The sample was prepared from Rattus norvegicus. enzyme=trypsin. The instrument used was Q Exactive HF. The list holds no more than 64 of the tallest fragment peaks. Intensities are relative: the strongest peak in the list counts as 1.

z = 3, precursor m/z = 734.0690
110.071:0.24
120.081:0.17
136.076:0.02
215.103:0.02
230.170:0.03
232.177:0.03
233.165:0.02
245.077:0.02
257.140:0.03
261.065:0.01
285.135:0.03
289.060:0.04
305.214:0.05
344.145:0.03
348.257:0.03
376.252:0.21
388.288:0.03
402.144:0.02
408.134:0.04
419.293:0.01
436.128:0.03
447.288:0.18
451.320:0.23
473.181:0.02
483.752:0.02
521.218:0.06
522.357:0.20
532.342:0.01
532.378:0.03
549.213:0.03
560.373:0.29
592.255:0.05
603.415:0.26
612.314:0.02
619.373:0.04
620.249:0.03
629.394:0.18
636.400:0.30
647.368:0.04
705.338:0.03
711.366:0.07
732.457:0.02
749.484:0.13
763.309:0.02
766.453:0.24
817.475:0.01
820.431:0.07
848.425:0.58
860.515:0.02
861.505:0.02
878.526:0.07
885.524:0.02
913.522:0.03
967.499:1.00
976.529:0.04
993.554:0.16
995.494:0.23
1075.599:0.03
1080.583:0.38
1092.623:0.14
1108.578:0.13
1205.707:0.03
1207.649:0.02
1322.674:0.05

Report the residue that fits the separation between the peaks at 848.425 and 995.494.
Gap: 147.069 | Match: phenylalanine (F) | Residue mass: 147.068

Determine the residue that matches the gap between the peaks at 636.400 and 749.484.
The distance between the peaks is 113.084, which fits the residue mass of leucine or isoleucine (L/I), 113.084.

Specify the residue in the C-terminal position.
Lysine (K).

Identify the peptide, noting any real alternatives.
* (tmtpro)-AALC(triox)HFIVDELNAK(tmtpro)	90%

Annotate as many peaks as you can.
110.07 is imm(H) | 120.08 is imm(F) | 215.10 is internal-VD | 245.08 is internal-DE | 257.14 is internal-HF-CO | 261.07 is internal-C(triox)H-CO | 285.14 is internal-HF | 289.06 is internal-C(triox)H | 305.21 is cleaved tag | 344.15 is internal-VDE | 348.26 is a1 | 376.25 is b1 | 402.14 is internal-LC(triox)H | 419.29 is a2 | 436.13 is internal-C(triox)HF | 447.29 is b2 | 451.32 is y1 | 473.18 is internal-ALC(triox)H | 522.36 is y2 | 532.38 is a3 | 549.21 is internal-LC(triox)HF | 560.37 is b3 | 619.37 is y3-NH3 | 636.40 is y3 | 711.37 is b4 | 732.46 is y4-NH3 | 749.48 is y4 | 820.43 is a5 | 848.43 is b5 | 860.52 is y5-H2O | 861.51 is y5-NH3 | 878.53 is y5 | 967.50 is a6 | 976.53 is y6-NH3 | 993.55 is y6 | 995.49 is b6 | 1075.60 is y7-NH3 | 1080.58 is a7 | 1092.62 is y7 | 1108.58 is b7 | 1205.71 is y8 | 1207.65 is b8 | 1322.67 is b9

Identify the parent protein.
Beta-soluble NSF attachment protein (Napb, P85969), residues 208 to 221.

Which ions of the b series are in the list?
b1, b2, b3, b4, b5, b6, b7, b8 and b9.

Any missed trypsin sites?
It has none.

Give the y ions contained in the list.
y1, y2, y3, y4, y5, y6, y7 and y8.